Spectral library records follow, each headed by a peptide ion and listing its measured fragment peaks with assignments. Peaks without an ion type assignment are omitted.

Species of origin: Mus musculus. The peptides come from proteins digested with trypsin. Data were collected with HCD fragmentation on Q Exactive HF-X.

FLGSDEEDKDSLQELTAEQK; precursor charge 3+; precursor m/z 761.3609
171.112 : 7 [int. LG];
183.113 : 12 [int. SL-H2O];
201.123 : 31 [int. SL];
233.165 : 100 [a2];
258.145 : 12 [y2-NH3];
261.160 : 27 [b2];
275.171 : 12 [y2];
318.181 : 6 [b3];
386.204 : 8 [y3-H2O];
404.212 : 6 [y3];
475.252 : 15 [y4];
576.299 : 25 [y5];
689.380 : 20 [y6];
818.423 : 20 [y7];
929.467 : 8 [y8-NH3];
939.444 : 12 [y16^2+];
946.492 : 15 [y8];
1002.955 : 15 [y18-NH3^2+];
1011.460 : 68 [y18^2+];
1146.602 : 8 [y10];
1261.625 : 10 [y11]
Confidence: very strong